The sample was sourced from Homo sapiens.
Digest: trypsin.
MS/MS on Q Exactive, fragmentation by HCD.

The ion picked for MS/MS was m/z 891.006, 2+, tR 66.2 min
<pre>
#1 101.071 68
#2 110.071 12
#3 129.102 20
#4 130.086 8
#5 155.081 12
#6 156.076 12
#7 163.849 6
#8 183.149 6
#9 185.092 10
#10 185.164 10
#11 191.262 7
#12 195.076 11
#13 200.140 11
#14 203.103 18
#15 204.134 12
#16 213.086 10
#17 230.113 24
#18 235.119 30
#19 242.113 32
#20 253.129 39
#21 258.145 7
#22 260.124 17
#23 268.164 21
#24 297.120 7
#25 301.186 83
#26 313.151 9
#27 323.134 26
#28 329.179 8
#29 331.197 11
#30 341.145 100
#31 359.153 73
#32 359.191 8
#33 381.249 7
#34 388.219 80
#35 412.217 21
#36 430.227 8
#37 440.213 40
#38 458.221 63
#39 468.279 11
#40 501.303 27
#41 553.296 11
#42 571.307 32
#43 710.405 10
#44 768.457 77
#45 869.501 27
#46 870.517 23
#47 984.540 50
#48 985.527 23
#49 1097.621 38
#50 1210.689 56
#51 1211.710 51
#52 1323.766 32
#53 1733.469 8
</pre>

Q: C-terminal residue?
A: Lysine, i.e. K.

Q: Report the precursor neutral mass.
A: Applying (m/z − 1.00728) × 2 yields 1779.997 Da.

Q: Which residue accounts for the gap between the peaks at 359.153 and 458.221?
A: The residue mass of valine (V) is 99.068, which matches the gap of 99.068.

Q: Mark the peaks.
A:
101.071  Imm-Q
129.102  y(1)-H2O
130.086  y(1)-NH3
155.081  int. PG
185.092  int. SP
203.103  a(2)
204.134  y(2)
213.086  b(2)-H2O
230.113  int. TQ
242.113  int. SPG
268.164  int. PGI
301.186  y(3)
329.179  int. TQV
341.145  b(3)-H2O
359.153  b(3)
381.249  int. PGII
388.219  y(4)
430.227  a(4)
440.213  b(4)-H2O
458.221  b(4)
468.279  int. PGIIS
501.303  y(5)
553.296  b(5)-H2O
571.307  b(5)
768.457  y(8)
869.501  y(9)
984.540  y(10)
1097.621  y(11)
1210.689  y(12)
1323.766  y(13)

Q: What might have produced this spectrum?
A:
- ETQVILLDTPGIISPGK (confidence 99%)